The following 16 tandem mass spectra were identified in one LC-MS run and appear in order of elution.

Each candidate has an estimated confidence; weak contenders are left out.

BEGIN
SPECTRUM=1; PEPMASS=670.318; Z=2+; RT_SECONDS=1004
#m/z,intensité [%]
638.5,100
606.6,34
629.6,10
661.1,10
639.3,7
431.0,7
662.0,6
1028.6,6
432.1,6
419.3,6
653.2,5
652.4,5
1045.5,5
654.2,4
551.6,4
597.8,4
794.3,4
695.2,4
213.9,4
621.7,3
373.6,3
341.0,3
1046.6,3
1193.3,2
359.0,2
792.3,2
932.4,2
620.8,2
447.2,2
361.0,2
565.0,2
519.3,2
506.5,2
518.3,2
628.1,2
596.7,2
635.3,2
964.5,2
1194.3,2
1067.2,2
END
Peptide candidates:
1. FM(ox)NHVM(ox)ESGKK | 90%
Modifications: oxidation on M2 and oxidation on M6 | Molecular formula: C56H90N16O18S2
Fragment assignments:
661.1 → p-H2O 2+
419.3 → y4
1045.5 → y9
794.3 → y7
695.2 → y6
1046.6 → y9 iso1
1193.3 → b10
792.3 → b6
1194.3 → b10 iso1

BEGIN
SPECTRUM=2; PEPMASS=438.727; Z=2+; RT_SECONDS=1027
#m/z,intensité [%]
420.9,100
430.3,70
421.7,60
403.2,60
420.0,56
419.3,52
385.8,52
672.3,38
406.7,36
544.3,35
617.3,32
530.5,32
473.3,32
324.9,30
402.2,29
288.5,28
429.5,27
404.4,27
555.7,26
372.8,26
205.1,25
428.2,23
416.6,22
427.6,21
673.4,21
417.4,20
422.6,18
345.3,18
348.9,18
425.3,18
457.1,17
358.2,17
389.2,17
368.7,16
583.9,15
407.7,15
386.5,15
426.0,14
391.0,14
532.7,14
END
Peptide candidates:
1. GM(ox)QAAQVR | 95%
Modifications: oxidation on M2 | Molecular formula: C34H61N13O12S
Fragment assignments:
672.3 → y6
544.3 → y5
473.3 → y4
402.2 → y3
205.1 → b2
673.4 → y6 iso1
457.1 → b5-H2O

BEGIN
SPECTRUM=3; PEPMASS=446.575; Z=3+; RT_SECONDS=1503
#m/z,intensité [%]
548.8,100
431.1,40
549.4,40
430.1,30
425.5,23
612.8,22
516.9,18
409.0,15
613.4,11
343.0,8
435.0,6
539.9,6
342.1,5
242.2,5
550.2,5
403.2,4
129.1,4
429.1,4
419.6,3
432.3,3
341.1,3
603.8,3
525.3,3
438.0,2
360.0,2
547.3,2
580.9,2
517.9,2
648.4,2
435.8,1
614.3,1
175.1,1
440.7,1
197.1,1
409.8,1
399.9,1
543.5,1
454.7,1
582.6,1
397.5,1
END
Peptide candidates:
1. IKGMM(ox)LTDKER | 90%
2. IKGM(ox)MLTDKER | 5%
Modifications: oxidation on M5 | Molecular formula: C55H100N16O18S2
Fragment assignments (first sequence):
548.8 → y9 2+
430.1 → b4
612.8 → y10 2+
409.0 → y10 3+
242.2 → b2
547.3 → y4
648.4 → y5

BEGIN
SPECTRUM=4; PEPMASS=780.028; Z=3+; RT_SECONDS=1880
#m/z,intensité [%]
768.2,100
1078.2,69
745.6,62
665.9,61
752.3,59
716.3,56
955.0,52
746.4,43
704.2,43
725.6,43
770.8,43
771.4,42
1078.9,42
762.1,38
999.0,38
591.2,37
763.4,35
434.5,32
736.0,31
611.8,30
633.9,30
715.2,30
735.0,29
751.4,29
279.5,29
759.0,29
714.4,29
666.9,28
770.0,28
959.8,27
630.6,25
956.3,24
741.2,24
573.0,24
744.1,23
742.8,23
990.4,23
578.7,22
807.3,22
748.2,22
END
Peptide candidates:
1. SPGTSGYENDADGYRNHSAALR | 90%
Modifications: none | Molecular formula: C96H144N32O37
Fragment assignments:
768.2 → y7
665.9 → y12 2+
955.0 → y17 2+ or b18 2+
714.4 → y13-H2O 2+
630.6 → y11 2+
573.0 → y10 2+
990.4 → b19 2+ or b10-H2O

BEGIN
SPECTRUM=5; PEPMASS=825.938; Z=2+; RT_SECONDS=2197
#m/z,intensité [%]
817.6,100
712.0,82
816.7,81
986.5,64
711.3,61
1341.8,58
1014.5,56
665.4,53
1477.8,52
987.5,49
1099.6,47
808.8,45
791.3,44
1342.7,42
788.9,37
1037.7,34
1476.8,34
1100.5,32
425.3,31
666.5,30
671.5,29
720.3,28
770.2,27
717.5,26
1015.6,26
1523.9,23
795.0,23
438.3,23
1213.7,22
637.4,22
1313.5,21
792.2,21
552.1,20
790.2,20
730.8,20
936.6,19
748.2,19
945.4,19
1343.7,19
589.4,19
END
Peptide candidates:
1. GVIQSERTDLNQYK | 99%
Modifications: none | Molecular formula: C70H115N21O25
Fragment assignments:
816.7 → p-H2O 2+
986.5 → b9
1341.8 → b12
665.4 → y5
987.5 → b9 iso1
1099.6 → b10
1342.7 → b12 iso1
1037.7 → y8
1100.5 → b10 iso1
666.5 → y5 iso1
671.5 → b12 2+
770.2 → b7
438.3 → y3
1213.7 → b11
552.1 → y4
748.2 → y12 2+

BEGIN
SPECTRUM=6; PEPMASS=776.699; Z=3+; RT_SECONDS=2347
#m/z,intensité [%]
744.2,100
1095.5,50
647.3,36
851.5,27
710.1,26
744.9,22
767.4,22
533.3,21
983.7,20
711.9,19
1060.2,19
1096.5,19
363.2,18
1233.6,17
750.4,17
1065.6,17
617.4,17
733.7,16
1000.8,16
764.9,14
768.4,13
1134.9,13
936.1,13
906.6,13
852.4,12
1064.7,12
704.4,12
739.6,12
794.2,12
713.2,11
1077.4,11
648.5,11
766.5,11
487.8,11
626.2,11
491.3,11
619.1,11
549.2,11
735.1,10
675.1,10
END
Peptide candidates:
1. SIQEYRDNAGVDEGM(ox)NGLSTR | 99%
Modifications: oxidation on M15 | Molecular formula: C93H150N30O38S
Fragment assignments:
1095.5 → y10
647.3 → y6
851.5 → y8
533.3 → y5
983.7 → b18 2+
1096.5 → y10 iso1
363.2 → y3
1233.6 → b11
617.4 → b11 2+ or y12-H2O 2+
1000.8 → y18 2+
936.1 → y17 2+
852.4 → y8 iso1
1064.7 → y19 2+
739.6 → b13 2+
648.5 → y6 iso1
626.2 → y12 2+
675.1 → b12 2+

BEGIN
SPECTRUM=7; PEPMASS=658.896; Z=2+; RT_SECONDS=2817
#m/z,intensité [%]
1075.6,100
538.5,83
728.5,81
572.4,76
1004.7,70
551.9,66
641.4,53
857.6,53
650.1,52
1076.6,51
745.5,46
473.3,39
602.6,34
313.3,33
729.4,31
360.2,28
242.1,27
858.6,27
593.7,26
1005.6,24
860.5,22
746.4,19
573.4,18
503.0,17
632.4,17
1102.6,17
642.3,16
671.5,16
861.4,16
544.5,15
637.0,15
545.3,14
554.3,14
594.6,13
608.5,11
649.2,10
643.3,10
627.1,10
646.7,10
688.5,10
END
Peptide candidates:
1. LQAFEGVVIGKR | 99%
Modifications: none | Molecular formula: C60H101N17O16
Fragment assignments:
1075.6 → y10
538.5 → y10 2+
728.5 → y7
572.4 → y5
1004.7 → y9
857.6 → y8
650.1 → p-H2O 2+
1076.6 → y10 iso1
745.5 → b7
473.3 → y4
602.6 → y11 2+
313.3 → b3
729.4 → y7 iso1
360.2 → y3
242.1 → b2
858.6 → y8 iso1
1005.6 → y9 iso1
746.4 → b7 iso1
573.4 → y5 iso1
503.0 → y9 2+
671.5 → y6

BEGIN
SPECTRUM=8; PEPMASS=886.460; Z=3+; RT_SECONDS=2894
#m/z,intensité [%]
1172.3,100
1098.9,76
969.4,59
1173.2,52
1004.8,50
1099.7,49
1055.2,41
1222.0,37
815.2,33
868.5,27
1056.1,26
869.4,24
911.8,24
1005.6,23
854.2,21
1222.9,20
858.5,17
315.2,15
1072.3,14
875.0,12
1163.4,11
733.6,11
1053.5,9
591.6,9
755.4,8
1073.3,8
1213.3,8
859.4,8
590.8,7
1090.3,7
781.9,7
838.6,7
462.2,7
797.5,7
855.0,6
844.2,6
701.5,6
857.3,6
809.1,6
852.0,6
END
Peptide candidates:
1. SQVFSTADDNQNAVTIHVLQGERK | 90%
Modifications: none | Molecular formula: C112H181N35O40
Fragment assignments:
1172.3 → y21 2+
1098.9 → y20 2+
969.4 → y17 2+
1004.8 → y18 2+
1055.2 → y19 2+
1222.0 → y22 2+
815.2 → y22 3+
911.8 → y16 2+
854.2 → y15 2+
315.2 → b3
590.8 → y10 2+
781.9 → y21 3+
462.2 → b4

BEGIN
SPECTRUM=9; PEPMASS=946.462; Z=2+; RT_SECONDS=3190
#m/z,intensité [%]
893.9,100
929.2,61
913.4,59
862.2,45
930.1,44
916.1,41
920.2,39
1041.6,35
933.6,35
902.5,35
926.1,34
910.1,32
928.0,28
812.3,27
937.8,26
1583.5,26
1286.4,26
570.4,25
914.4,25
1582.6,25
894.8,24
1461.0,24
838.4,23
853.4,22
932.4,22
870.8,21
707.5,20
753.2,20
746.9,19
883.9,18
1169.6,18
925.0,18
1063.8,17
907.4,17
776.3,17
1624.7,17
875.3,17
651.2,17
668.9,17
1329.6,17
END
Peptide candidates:
1. AVVYMGDDERGEFIYK | 90%
Modifications: none | Molecular formula: C85H126N20O27S
Fragment assignments:
1041.6 → y8
812.3 → y13 2+
937.8 → p-H2O 2+
1583.5 → b14 iso1
570.4 → y4
1582.6 → b14

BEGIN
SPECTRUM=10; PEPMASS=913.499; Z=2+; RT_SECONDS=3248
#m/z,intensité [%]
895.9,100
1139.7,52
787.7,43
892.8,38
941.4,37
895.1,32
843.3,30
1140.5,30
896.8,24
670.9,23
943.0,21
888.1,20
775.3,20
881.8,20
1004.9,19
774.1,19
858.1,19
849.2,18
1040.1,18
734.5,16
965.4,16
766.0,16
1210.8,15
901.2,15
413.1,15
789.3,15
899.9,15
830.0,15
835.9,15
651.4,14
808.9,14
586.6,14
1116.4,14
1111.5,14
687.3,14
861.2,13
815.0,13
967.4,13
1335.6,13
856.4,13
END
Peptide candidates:
1. KQETEAPGPTTIGDLIR | 90%
Modifications: none | Molecular formula: C78H132N22O28
Fragment assignments:
1139.7 → y11
787.7 → y7
1210.8 → y12
687.3 → b6

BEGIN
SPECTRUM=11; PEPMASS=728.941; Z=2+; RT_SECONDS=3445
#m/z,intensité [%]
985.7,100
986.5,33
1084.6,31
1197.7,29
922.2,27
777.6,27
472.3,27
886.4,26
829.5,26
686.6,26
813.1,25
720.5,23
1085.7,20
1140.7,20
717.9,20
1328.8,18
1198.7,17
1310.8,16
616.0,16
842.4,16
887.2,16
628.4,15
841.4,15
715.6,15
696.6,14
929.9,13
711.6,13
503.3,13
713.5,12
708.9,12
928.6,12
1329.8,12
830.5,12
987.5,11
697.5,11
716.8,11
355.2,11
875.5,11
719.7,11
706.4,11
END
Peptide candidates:
1. KMLVGVNVLADAVK | 99%
Modifications: none | Molecular formula: C65H117N17O18S
Fragment assignments:
985.7 → y10
986.5 → y10 iso1
1084.6 → y11
1197.7 → y12
472.3 → b4
829.5 → y8
1085.7 → y11 iso1
1140.7 → b11
1328.8 → y13
1198.7 → y12 iso1
1310.8 → b13
628.4 → b6
841.4 → b8
503.3 → y5
928.6 → y9
1329.8 → y13 iso1
830.5 → y8 iso1
355.2 → b3-H2O
719.7 → p-H2O 2+

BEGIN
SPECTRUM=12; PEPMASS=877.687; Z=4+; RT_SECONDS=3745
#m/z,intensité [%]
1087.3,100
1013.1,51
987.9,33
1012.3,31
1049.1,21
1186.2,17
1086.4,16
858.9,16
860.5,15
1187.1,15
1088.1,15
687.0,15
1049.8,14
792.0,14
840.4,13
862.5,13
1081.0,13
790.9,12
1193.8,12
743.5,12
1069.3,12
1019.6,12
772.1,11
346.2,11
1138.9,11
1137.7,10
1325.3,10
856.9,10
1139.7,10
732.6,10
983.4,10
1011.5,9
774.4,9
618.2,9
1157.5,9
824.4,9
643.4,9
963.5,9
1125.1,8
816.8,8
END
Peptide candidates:
1. HLILAAIEEFPHIPVC(cam)MHQDHGTSPDVC(cam)QR | 90%
Modifications: carbamidomethylation on C16 and carbamidomethylation on C28 | Molecular formula: C152H235N45O45S3
Fragment assignments:
987.9 → y25 3+
1012.3 → y17 2+
1049.1 → y27 3+
1186.2 → y20 2+
840.4 → y21 3+
1069.3 → y18 2+ or b28 3+
1019.6 → y9
346.2 → b3-H2O
1137.7 → b10 or y19 2+
732.6 → b7
1011.5 → y26 3+
774.4 → y6
618.2 → b11 2+

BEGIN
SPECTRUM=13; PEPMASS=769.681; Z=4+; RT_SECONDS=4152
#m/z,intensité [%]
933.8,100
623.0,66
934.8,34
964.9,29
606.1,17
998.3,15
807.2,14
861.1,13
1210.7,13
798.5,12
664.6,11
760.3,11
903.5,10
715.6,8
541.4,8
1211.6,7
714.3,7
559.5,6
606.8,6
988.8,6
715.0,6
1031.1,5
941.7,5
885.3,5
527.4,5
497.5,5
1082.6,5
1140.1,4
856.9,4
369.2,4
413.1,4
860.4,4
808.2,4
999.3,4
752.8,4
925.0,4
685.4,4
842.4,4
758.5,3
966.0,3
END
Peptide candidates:
1. LAALKPGM(ox)PWEPGVALTPLPEPGKSDFLK | 90%
Modifications: oxidation on M8 | Molecular formula: C144H227N33O39S
Fragment assignments:
933.8 → y18 2+
623.0 → y18 3+
964.9 → y27 3+
606.1 → b11 2+
998.3 → y19 2+
807.2 → y15 2+
1210.7 → b11
798.5 → b8
664.6 → y12 2+
760.3 → y21 3+
903.5 → y25 3+
541.4 → b10 2+
1211.6 → b11 iso1
559.5 → y10 2+
715.0 → y13 2+
885.3 → y17 2+
497.5 → b5
369.2 → b4

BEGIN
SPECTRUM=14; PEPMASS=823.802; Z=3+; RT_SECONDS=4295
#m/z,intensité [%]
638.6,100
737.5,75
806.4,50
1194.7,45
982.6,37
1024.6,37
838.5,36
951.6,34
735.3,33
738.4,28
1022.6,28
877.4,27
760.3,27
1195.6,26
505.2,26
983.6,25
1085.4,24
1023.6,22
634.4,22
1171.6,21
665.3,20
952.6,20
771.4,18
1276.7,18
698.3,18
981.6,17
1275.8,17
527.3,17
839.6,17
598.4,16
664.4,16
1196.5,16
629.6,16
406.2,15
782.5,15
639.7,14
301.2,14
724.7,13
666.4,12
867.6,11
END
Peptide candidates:
1. LAALKPGMPWEPGVALTPLPEPGK | 90%
Modifications: none | Molecular formula: C116H185N27O30S
Fragment assignments:
638.6 → y13 2+
737.5 → y7
1194.7 → b11
838.5 → y8
951.6 → y9
738.4 → y7 iso1
1022.6 → y10
760.3 → b15 2+
1195.6 → b11 iso1
1085.4 → b21 2+
1023.6 → y10 iso1
634.4 → b7-NH3
952.6 → y9 iso1
1275.8 → y13
527.3 → y5
839.6 → y8 iso1
629.6 → y13-H2O 2+
782.5 → b8
301.2 → y3
724.7 → b14 2+

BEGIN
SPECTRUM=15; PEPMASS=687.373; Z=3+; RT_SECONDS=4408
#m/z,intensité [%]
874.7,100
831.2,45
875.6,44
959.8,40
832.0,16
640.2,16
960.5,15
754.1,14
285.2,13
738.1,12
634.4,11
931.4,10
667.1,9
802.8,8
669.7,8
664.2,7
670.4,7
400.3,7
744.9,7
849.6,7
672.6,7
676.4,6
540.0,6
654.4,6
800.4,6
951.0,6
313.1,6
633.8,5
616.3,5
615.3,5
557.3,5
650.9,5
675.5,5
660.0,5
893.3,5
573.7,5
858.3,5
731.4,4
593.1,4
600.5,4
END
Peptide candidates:
1. AAGLSGEVEQQLFDALQRK | 90%
Modifications: none | Molecular formula: C89H146N26O30
Fragment assignments:
874.7 → y15 2+
831.2 → y14 2+
959.8 → y17 2+
640.2 → y17 3+
285.2 → y2-H2O or a4
738.1 → y12 2+
931.4 → y16 2+
802.8 → y13 2+
400.3 → b5
313.1 → b4

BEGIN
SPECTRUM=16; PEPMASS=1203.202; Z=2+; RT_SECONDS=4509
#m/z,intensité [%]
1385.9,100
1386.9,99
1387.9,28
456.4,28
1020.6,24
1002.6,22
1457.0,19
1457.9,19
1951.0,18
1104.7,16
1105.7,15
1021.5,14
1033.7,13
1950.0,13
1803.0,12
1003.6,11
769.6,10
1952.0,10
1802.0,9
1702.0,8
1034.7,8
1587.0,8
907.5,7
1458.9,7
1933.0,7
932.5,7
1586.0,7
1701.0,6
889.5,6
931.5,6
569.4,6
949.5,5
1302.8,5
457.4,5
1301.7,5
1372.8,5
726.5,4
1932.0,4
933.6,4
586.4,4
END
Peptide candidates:
1. IIYTLTDEAPALATYSLLPIVK | 99%
Modifications: none | Molecular formula: C114H185N23O33
Fragment assignments:
1385.9 → y13
1386.9 → y13 iso1
456.4 → y4
1020.6 → b9
1002.6 → b9-H2O
1457.0 → y14
1457.9 → y14 iso1
1951.0 → b18 iso1
1104.7 → y10
1021.5 → b9 iso1
1033.7 → y9
1950.0 → b18
1803.0 → y17 iso1
1003.6 → b9-H2O iso1
769.6 → y7
1802.0 → y17
1702.0 → y16 iso1
1034.7 → y9 iso1
1587.0 → y15 iso1
1933.0 → b18-NH3
1586.0 → y15
1701.0 → y16
931.5 → b8-H2O
569.4 → y5
949.5 → b8
1302.8 → b12 iso1
457.4 → y4 iso1
1301.7 → b12
1372.8 → b13
1932.0 → b18-H2O
586.4 → b5-H2O

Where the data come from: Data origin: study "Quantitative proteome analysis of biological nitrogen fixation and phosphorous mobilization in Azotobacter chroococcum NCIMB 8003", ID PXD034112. Cells washed in phosphate buffer, sonicated, proteins precipitated with 2D Clean-Up kit, resuspended in urea buffer; label-free LC-MS/MS on Orbitrap Fusion. Sample details: organism: Azotobacter chroococcum; strain: NCIMB 8003; material: cells. The digest was prepared with trypsin. Spectra were acquired by CID fragmentation; the instrument was Orbitrap Fusion. The fragment scans are low resolution (about ±0.5 m/z).